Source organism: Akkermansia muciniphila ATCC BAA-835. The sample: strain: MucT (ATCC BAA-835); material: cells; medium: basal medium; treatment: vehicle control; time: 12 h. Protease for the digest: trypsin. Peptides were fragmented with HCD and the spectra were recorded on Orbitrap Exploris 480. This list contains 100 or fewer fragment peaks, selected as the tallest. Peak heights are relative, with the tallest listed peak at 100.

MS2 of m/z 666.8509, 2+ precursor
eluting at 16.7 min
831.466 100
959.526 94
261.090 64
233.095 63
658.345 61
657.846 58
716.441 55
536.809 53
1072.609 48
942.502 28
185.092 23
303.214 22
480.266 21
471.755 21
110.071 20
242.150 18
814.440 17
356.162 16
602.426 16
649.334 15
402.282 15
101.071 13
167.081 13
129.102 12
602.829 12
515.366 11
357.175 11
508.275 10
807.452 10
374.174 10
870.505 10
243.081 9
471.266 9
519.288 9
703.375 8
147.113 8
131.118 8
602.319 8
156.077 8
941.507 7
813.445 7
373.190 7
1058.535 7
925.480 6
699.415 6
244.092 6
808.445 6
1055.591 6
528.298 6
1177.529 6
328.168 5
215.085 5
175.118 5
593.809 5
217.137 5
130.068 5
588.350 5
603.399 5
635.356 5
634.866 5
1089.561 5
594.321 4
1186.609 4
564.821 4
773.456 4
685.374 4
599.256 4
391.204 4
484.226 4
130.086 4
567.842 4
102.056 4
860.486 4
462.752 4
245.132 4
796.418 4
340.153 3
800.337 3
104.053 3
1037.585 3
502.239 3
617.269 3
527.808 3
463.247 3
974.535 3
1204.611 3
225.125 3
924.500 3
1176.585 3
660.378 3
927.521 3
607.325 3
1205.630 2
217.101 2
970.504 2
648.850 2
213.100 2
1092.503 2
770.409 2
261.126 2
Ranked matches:
1. EMLQDNSLVRK (0.99)
Mods: none
Elemental formula: C55H97N17O19S
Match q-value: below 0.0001
Observed mass: 1331.687 Da
Peak labels: 101.07 -> imm(Q) | 102.06 -> a1 | 104.05 -> imm(M) | 129.10 -> y1-H2O | 130.09 -> y1-NH3 | 147.11 -> y1 | 217.14 -> internal ML-CO | 233.10 -> a2 | 242.15 -> internal LQ | 243.08 -> b2-H2O | 244.09 -> internal QD | 245.13 -> internal ML | 261.09 -> b2 | 303.21 -> y2 | 356.16 -> b3-H2O | 357.18 -> internal LQD | 373.19 -> internal MLQ | 374.17 -> b3 | 402.28 -> y3 | 471.27 -> y8-H2O++ | 471.76 -> y8-NH3++ | 480.27 -> y8++ | 484.23 -> b4-H2O | 515.37 -> y4 | 527.81 -> y9-H2O++ | 528.30 -> y9-NH3++ | 536.81 -> y9++ | 657.85 -> precursor-H2O++ | 658.35 -> precursor-H2O++ 13C | 699.42 -> y6-NH3 | 716.44 -> y6 | 814.44 -> y7-NH3 | 831.47 -> y7 | 942.50 -> y8-NH3 | 959.53 -> y8 | 1055.59 -> y9-NH3 | 1072.61 -> y9